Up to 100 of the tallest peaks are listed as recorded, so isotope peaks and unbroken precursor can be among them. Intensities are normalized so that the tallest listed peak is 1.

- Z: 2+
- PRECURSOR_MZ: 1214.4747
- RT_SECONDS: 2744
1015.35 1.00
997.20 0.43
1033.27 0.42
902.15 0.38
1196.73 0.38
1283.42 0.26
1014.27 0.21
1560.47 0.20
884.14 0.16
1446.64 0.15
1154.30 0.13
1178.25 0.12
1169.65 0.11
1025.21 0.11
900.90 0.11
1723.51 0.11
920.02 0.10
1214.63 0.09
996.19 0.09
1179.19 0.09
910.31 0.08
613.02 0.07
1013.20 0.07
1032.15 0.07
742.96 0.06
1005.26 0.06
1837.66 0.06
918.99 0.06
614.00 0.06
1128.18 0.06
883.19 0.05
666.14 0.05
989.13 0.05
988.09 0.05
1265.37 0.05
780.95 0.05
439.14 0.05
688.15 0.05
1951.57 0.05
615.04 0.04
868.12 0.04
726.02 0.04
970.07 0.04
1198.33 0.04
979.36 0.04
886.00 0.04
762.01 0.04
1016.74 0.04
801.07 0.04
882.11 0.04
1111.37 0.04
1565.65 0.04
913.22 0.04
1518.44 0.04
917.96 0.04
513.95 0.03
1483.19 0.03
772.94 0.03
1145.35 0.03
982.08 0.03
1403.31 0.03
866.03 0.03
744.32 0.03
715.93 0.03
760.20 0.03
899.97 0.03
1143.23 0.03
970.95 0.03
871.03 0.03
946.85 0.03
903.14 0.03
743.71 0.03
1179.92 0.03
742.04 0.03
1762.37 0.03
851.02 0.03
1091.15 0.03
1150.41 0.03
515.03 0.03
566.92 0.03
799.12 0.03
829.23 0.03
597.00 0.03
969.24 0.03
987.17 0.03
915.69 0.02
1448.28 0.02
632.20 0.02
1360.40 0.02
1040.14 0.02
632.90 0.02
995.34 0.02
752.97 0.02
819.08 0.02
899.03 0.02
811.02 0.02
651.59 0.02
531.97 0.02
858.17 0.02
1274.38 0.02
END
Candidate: MDTENNYNYEEDEDNLYEK
Estimated confidence: 99%
Modifications: none | Precursor mass error: +0.7 ppm | Intensity explained: 21% | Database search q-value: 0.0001 | Stretches of unproven order: M1-E4, E13-D14, N15-L16, Y17-K19
Matched peaks: 1283.42: y10, 1560.47: y12, 1446.64: y11, 1154.30: y9, 1025.21: y8, 1723.51: y13, 910.31: y7, 1837.66: y14, 1128.18: b9-NH3, 666.14: y5, 1265.37: y10-H2O, 439.14: y3, 688.15: b6-NH3, 1951.57: y15, 868.12: b7, 1518.44: b12, 1145.35: b9, 1403.31: b11, 1762.37: b14, 1274.38: b10

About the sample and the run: Digested with trypsin. The peptide ions were fragmented by CID; the mass spectrometer was Orbitrap Fusion Lumos. The fragment scans are low resolution (about ±0.5 m/z).